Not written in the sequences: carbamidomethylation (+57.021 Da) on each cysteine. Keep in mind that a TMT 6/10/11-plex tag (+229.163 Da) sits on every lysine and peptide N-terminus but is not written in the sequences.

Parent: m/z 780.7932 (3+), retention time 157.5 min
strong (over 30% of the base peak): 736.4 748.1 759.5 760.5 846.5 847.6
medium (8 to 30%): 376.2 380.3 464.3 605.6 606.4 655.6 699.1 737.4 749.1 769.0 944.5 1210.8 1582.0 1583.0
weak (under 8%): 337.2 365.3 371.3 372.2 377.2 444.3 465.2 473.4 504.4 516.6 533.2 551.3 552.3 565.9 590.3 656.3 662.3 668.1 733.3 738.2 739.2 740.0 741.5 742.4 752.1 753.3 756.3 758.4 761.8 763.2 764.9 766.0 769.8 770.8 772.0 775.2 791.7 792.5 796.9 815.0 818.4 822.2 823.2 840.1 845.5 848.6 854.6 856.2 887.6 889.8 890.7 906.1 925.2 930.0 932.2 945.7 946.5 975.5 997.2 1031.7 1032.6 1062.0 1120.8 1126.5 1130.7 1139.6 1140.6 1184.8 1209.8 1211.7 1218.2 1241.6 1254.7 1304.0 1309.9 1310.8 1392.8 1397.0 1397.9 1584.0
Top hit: VYQLLPPGIVSGQPGTQK - almost certain, 99%
Formula: C102[13C]8H180N24[15N]2O29
Error: -1.7 ppm
Bond coverage: 11 of 17
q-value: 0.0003
Taxon: Homo sapiens
Precursor neutral mass: 2339.358 Da
Residues the ladder does not order: V1-Y2, Q3-L5, P7-I9, G15-T16
Peak annotations:
376.2 y1
504.4 y2
662.3 y4
759.5 y5
380.3 y5 2+
887.6 y6
944.5 y7
1031.7 y8
1130.7 y9
565.9 y9 2+
1397.9 y12
748.1 y13 2+
925.2 y16 2+
846.5 b5
1210.8 b9
1309.9 b10
655.6 b10 2+
1397.0 b11
699.1 b11 2+
1582.0 b13
464.3 a2
605.6 b9 2+ or y3
377.2 y1 M+1
760.5 y5 M+1
847.6 b5 M+1
945.7 y7 M+1
1211.7 b9 M+1
1583.0 b13 M+1

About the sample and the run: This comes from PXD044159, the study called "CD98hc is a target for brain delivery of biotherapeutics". Sample source (organism): Homo sapiens. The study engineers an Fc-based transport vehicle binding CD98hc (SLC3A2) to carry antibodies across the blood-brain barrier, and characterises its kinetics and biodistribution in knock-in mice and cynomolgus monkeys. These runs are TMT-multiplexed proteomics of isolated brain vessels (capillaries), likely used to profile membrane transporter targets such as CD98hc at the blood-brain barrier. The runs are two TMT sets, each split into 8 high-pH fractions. The protein sample was treated with trypsin for digestion. For these measurements the instrument was Orbitrap Fusion and fragmentation was done by CID. Fragments were measured at unit resolution, so match them within 0.5 m/z.